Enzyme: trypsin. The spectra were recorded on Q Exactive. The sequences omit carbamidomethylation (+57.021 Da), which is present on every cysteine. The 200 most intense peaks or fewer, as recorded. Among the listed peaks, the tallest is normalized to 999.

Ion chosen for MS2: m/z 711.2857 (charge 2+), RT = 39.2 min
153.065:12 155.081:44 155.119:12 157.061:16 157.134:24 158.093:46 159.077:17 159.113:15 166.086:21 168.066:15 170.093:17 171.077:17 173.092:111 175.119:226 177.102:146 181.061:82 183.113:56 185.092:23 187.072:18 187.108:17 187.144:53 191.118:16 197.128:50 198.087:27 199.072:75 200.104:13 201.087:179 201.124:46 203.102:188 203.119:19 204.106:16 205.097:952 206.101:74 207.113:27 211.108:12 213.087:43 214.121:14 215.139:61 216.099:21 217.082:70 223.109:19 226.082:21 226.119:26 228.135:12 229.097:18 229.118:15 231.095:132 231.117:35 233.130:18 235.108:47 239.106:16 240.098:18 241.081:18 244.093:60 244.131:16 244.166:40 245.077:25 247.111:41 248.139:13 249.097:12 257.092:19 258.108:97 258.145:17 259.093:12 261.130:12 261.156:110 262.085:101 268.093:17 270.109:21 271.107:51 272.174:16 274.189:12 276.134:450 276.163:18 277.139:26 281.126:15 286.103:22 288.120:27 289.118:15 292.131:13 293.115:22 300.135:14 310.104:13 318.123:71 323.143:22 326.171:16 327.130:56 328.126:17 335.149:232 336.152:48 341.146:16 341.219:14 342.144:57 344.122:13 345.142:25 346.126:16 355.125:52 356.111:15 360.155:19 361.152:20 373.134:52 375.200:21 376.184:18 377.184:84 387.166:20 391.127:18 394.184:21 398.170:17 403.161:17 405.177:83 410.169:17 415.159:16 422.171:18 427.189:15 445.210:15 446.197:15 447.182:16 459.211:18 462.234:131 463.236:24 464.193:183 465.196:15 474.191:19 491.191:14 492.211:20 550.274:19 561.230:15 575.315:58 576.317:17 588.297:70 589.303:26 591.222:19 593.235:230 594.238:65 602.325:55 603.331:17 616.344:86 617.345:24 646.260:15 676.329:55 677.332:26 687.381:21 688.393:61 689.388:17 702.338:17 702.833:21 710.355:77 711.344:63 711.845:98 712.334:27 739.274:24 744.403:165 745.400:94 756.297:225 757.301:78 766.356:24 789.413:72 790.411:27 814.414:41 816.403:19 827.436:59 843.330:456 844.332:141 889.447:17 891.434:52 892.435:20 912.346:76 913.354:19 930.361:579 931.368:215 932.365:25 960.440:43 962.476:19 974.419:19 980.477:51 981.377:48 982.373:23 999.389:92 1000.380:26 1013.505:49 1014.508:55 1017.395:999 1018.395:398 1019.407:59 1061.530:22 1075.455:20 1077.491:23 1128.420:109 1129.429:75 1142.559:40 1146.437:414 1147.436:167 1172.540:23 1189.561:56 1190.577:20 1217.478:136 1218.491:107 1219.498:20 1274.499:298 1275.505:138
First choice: FGAESSSYEECR
Confidence in the match: high, 99%
Alternative assignments: nothing close
Calculated monoisotopic mass: 1420.5565 Da; Mass error: +0.2 ppm; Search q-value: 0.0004; Residues the ladder does not order: none
Marked peaks: 1017.395 y_8, 205.097 b_2, 930.361 y_7, 843.330 y_6, 276.134 b_3, 1146.437 y_9, 1018.395 y_8 isotope, 1274.499 y_11, 335.149 y_2, 593.235 y_4, 175.119 y_1, 756.297 y_5, 931.368 y_7 isotope, 464.193 y_3, 201.087 internal AE, 1147.436 y_9 isotope, 177.102 a_2, 844.332 y_6 isotope, 1275.505 y_11 isotope, 1217.478 y_10, 173.092 internal AE-28, 1128.420 y_9-18, 1218.491 y_10 isotope, 258.108 internal GAE, 999.389 y_8-18, 377.184 a_4, 405.177 b_4, 757.301 y_5 isotope, 912.346 y_7-18, 199.072 internal ES-18, 1129.429 y_9-18 isotope, 206.101 b_2 isotope, 318.123 y_2-17, 217.082 internal ES, 594.238 y_4 isotope, 1019.407 y_8 2nd isotope, 336.152 y_2 isotope, 158.093 y_1-17, 288.120 internal AES, 277.139 b_3 isotope, 932.365 y_7 2nd isotope, 345.142 internal GAES, 739.274 y_5-17, 293.115 internal YE, 270.109 internal AES-18, 492.211 b_5, 1219.498 y_10 2nd isotope, 387.166 b_4-18, 913.354 y_7-18 isotope, 422.171 y_6^2, 241.081 internal EE-18, 240.098 internal GAE-18, 561.230 b_6-18, 465.196 y_3 isotope, 248.139 a_3, 259.093 internal EE